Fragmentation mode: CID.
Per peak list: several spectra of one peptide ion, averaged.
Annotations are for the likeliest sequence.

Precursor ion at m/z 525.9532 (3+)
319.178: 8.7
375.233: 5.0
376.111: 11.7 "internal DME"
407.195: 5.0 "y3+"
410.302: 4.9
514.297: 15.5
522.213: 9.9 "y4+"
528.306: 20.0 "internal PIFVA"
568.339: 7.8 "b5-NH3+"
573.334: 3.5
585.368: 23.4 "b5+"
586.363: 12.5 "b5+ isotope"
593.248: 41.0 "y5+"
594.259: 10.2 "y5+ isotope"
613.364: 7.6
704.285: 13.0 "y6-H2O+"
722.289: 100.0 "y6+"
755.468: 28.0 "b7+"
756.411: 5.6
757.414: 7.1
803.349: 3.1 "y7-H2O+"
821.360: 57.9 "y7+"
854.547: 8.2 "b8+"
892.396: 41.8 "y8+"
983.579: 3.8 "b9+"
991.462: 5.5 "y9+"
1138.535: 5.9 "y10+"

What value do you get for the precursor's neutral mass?
1574.838 Da, i.e. (m/z − 1.00728) × 3.

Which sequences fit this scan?
VKPIFVAVEADMEK, confident

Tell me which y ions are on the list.
y3, y4, y5, y6, y7, y8, y9 and y10.